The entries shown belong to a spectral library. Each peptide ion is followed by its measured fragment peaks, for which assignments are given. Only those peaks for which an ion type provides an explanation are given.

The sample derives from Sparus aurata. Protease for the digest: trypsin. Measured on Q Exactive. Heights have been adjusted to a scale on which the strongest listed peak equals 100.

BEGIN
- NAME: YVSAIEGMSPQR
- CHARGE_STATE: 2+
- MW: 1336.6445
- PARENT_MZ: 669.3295
#mass/charge	RA	assignment
136.075	100	immonium Y
159.076	4	internal SA
175.118	8	y1
187.107	4	internal VS
226.118	6	internal PQ
235.143	97	a2
243.133	7	internal IE
254.150	5	internal SAI-H2O
258.144	3	internal VSA
263.138	29	b2
272.159	8	internal SAI
332.160	19	b3-H2O
350.170	10	b3
383.201	11	y3-NH3
400.229	13	y3
403.196	16	b4-H2O
421.207	5	b4
487.261	17	y4
618.300	10	y5
675.322	73	y6
786.353	6	y7-H2O
787.345	4	y7-NH3
804.364	84	y7
917.448	28	y8
988.481	14	y9
1075.516	67	y10
END
Chance of being right: 99%

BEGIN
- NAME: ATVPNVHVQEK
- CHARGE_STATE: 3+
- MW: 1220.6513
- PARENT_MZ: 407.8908
#mass/charge	RA	assignment
87.056	29	immonium N
102.055	49	immonium E
110.071	64	immonium H
129.102	87	y1-H2O
130.086	43	y1-NH3
145.097	67	a2
147.113	63	y1
155.081	50	b2-H2O
173.092	47	b2
311.171	24	internal VPN
448.228	34	internal PNVH
475.755	100	y8(2+)
503.282	48	y4
640.340	51	y5
739.406	29	y6
853.450	32	y7
END
Chance of being right: 99%